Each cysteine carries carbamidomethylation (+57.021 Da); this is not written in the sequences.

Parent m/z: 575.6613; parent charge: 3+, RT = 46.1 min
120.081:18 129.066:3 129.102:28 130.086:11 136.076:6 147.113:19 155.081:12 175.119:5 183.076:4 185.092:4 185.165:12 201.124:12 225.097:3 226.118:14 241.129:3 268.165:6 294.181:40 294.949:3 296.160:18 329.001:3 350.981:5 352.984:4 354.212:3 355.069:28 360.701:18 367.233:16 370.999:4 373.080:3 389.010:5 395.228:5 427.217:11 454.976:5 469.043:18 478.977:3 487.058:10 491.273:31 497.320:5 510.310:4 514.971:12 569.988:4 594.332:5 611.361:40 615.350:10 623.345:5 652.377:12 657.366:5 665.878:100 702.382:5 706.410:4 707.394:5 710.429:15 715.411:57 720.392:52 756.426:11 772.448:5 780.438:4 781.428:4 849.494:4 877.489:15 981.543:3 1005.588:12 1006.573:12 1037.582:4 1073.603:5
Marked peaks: y(1)+ +K at 147.113, y(2)+ +F at 294.181, y(5)+ +SLE at 623.345, y(6)+ +P at 720.392, y(6)++ at 360.701, y(9)+ +PQK at 1073.603, y(10)++ +R at 615.350, y(11)++ +T at 665.878, y(12)++ +V at 715.411, y(13)+++ +L at 514.971, b(2)+ +(-17.03)-QA at 183.076, b(3)+ +L at 296.160, b(4)+ +V at 395.228, b(6)+ +TR at 652.377, b(8)+ +PQ at 877.489, b(9)+ +K at 1005.588, y(1)-H2O+ at 129.102, y(1)-NH3+ at 130.086, y(6)-H2O+ at 702.382, y(11)-NH3++ at 657.366, y(12)-H2O++ at 706.410, b(13)-H2O++ at 707.394, b(14)-NH3++ at 781.428, a(2)+ at 155.081, a(3)+ at 268.165, a(4)+ at 367.233, a(8)+ at 849.494, prec-NH3+++ at 569.988, internal PS at 185.092, internal VT at 201.124, internal PQ at 226.118, internal PQK at 354.212, internal PSLE at 427.217, immonium F at 120.081
Candidate: (-17.03)-QALVTRPQKPSLEFK
How sure: 0.99
Chemical formula: C79H129N21O22
Explained intensity: 68%
Bond coverage: 10 of 14
Organism: Homo sapiens
Measured neutral mass: 1723.962 Da
Stretches of unproven order: Q1-A2, P7-Q8, S11-E13

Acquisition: Taxonomy: Homo sapiens. The fragments were produced by HCD.